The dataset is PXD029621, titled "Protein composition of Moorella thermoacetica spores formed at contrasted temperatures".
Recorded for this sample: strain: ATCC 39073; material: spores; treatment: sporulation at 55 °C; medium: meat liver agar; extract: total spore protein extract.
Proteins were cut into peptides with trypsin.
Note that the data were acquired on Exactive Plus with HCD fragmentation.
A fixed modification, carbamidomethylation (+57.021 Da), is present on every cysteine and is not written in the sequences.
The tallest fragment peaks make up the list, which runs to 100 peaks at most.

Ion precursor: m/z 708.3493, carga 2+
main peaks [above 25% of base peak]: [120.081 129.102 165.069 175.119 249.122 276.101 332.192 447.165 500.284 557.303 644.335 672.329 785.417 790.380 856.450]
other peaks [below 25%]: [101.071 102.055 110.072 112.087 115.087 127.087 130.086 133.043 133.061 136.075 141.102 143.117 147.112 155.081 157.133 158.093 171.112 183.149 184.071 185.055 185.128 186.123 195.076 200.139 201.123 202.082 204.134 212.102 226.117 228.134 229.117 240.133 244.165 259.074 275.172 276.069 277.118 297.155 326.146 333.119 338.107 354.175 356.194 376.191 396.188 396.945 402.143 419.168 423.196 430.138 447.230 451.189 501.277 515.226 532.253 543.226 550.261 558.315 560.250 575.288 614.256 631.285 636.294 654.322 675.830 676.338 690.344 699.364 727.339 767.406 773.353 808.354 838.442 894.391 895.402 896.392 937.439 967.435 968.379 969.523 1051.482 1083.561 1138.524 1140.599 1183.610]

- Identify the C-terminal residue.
  Lysine, K.

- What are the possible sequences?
  M[Oxidation]QGNIAIDGPAGAGK, confident, 99%

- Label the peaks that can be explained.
  y8 = 672.329, y7 = 557.303, y10 = 856.450, y1-H2O = 129.102, b2 = 276.101, y9 = 785.417, b4 = 447.165, y4 = 332.192, y6 = 500.284, y13 = 1140.599, b5 = 560.250, y2 = 204.134, imm. Q = 101.071, y1 = 147.112, b3 = 333.119, b2-CH4SO = 212.102, int IA-CO = 157.133, a5 = 532.253, b2-NH3 = 259.074, y8-H2O = 654.322, int IA = 185.128, b4-NH3 = 430.138, int NI = 228.134, y3 = 275.172, b6-NH3 = 614.256, y2-H2O = 186.123, b6 = 631.285, y10-H2O = 838.442, int NI-CO = 200.139, int PAGAG = 354.175, y1-NH3 = 130.086, int GPA = 226.117, a4 = 419.168, int ID-CO = 201.123, b5-NH3 = 543.226, int PAGA = 297.155, y9-H2O = 767.406, int GP = 155.081, int GNIA = 356.194, int GP-CO = 127.087, b7-NH3 = 727.339, int ID = 229.117

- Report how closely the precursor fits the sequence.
  The error is -2.4 ppm relative to the theoretical m/z of 708.3510.